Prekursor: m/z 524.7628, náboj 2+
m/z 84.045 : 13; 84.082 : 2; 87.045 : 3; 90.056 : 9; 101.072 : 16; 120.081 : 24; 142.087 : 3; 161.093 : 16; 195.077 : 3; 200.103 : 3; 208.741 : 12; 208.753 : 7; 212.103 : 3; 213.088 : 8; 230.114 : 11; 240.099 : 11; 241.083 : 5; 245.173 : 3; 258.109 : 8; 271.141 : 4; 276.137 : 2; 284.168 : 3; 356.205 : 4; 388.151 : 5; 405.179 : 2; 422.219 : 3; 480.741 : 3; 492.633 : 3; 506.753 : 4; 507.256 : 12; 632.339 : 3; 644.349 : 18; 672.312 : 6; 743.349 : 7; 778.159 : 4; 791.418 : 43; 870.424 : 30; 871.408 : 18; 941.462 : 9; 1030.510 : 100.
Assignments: 84.05 [imm(E-H2O)]; 90.06 [y1]; 101.07 [a1]; 120.08 [imm(F)]; 161.09 [y2]; 200.10 [internal-AQ]; 230.11 [a2]; 240.10 [b2-H2O]; 241.08 [b2-NH3]; 258.11 [b2]; 271.14 [y3-H2O]; 276.14 [internal-FQ]; 356.21 [internal-QRA]; 388.15 [b3-NH3]; 405.18 [b3]; 644.35 [y6]; 672.31 [b5-NH3]; 743.35 [b6-NH3]; 791.42 [y7]; 870.42 [b7-H2O]; 871.41 [b7-NH3]; 941.46 [b8-H2O]
Proposed sequence: QEFQRAQAA (prob. 0.99)
Modified residues: none
Monoisotopic mass: 1047.5098 Da
Intensity explained: 59%
Protein match: Prefoldin subunit 6 (PFDN6, O15212)

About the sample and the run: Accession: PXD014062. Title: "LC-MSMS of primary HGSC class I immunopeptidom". Species of origin: Homo sapiens. Sample details: material: ovarian tumor tissue; clinical group: high-grade serous ovarian carcinoma; extract: MHC class I immunoprecipitated peptides (W6/32). Take into account that no protease digestion was applied to these peptides. The peptides were measured on Q Exactive HF.